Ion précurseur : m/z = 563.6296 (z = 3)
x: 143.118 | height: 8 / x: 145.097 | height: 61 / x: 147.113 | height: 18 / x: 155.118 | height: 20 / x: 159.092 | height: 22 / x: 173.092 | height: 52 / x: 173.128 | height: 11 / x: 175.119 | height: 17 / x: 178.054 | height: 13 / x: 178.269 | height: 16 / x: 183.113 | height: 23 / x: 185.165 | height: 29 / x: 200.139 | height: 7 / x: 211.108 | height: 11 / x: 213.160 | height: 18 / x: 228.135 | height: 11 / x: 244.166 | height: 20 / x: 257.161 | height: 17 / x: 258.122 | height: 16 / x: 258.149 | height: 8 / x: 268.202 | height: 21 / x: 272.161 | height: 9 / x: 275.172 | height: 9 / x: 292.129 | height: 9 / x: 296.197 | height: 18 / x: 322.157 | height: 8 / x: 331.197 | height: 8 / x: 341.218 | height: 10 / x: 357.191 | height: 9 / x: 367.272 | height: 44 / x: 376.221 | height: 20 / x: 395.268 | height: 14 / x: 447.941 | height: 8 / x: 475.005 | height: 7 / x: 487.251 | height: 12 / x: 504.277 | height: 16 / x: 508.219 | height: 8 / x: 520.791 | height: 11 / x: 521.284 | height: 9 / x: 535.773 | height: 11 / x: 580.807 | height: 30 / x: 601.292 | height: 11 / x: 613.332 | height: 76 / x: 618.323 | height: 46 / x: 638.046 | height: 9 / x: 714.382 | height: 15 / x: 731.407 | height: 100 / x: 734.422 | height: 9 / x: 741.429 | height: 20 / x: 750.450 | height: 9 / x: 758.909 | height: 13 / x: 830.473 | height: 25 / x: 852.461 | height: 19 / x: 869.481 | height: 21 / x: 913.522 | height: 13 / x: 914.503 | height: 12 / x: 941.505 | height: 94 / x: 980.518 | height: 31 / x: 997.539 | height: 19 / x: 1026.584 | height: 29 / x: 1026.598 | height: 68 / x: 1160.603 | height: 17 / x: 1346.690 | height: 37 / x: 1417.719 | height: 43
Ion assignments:
145.097	a2
147.113	y1
159.092	imm. W
173.092	b2
244.166	y2
272.161	b3
331.197	y3
357.191	int. VAW
580.807	y10 2+
613.332	y6
741.429	y7
758.909	y13 2+
852.461	y8-NH3
869.481	y8
980.518	y9-NH3
997.539	y9
1160.603	y10
1346.690	y11
1417.719	y12
Interpretation: TAVAWYQQKPGQSPK
Confidence: 0.99
Other candidates: nothing close
Theoretical neutral mass: 1687.8682 Da; Error: -0.7 ppm; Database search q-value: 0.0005; Neutral mass: 1687.867 Da

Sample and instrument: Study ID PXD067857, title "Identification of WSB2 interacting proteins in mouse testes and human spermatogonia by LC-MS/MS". Species listed for the study: Homo sapiens and Mus musculus. Sample details: material: testis lysate; treatment: control IgG pull-down. Enzymatic digestion was performed using trypsin. Instrument used: Orbitrap Fusion Lumos. Where isotope peaks gave a fragment's charge, it was converted to its singly charged m/z.